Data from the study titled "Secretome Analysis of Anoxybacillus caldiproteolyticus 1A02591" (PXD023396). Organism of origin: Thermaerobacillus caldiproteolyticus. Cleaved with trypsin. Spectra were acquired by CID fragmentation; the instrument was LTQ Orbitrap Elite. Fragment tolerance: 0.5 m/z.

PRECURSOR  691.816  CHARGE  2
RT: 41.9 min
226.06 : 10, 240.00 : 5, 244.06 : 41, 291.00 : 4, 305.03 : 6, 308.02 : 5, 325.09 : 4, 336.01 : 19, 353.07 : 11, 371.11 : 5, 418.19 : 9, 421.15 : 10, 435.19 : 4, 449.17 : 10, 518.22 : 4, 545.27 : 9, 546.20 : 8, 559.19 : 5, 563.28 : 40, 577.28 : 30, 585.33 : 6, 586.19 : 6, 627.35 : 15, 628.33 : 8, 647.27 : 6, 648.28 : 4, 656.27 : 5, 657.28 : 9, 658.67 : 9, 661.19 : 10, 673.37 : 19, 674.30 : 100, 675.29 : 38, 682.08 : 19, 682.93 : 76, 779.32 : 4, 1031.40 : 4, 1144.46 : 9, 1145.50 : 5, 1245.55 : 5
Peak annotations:
586.19 → y4
1031.40 → y8
1144.46 → y9 +I
1245.55 → y10 +T
682.08 → b6
449.17 → b4-H2O
779.32 → b7-H2O
682.93 → parent-H2O²⁺
1145.50 → y9 iso1
Possible sequences:
* HTIDTNDEFYK (very high)
Calculated monoisotopic mass: 1381.6150 Da; Share of listed intensity explained: 23%; Cleavages seen: 5 of 10; Species: Thermaerobacillus caldiproteolyticus; Measured neutral mass: 1381.617 Da; Residues the ladder does not order: D4-N6, E8-K11